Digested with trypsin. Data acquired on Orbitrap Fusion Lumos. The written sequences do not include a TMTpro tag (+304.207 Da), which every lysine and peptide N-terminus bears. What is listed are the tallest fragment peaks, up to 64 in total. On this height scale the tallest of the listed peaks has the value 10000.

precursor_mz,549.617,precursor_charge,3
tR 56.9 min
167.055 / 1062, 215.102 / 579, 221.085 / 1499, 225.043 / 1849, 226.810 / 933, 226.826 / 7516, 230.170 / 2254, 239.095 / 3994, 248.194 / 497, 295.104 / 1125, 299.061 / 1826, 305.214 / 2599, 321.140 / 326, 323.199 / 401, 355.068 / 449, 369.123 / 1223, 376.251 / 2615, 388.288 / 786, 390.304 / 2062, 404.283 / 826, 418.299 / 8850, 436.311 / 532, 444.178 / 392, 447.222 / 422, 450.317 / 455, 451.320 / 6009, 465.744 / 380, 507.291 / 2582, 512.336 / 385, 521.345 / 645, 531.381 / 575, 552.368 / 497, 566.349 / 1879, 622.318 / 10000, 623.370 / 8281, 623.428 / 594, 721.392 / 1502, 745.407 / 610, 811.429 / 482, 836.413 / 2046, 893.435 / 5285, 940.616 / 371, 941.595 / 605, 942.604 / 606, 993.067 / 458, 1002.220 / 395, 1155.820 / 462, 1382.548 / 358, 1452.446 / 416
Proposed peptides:
  AMDVDGMGDK, near certain
Calculated monoisotopic mass: 1645.8301 Da | Explained intensity: 48% | Bonds covered: 9 of 9 | Residues the ladder does not order: none
Marked peaks:
451.320: y1
566.349: y2
623.370: y3
811.429: y5
376.251: b1
507.291: b2
622.318: b3
721.392: b4
836.413: b5
893.435: b6
215.102: internal DV
305.214: tag ion